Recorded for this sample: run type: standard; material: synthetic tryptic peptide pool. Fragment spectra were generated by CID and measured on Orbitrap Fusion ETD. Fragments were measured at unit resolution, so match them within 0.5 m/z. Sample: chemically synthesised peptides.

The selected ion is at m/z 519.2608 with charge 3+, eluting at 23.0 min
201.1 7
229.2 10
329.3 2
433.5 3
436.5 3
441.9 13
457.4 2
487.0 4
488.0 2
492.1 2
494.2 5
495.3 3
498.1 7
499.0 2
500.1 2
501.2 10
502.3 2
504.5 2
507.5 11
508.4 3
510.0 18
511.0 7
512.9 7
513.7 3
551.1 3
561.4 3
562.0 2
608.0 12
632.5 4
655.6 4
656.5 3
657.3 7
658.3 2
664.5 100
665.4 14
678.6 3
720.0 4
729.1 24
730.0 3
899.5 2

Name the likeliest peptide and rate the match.
VELNSEKVYAEM[Oxidation]K [99%]

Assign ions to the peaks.
494.2 y4
657.3 y5
329.3 y5(2+)
507.5 y8(2+)
608.0 y10(2+)
664.5 y11(2+)
729.1 y12(2+)
229.2 b2
899.5 b8
201.1 a2
658.3 y5 M+1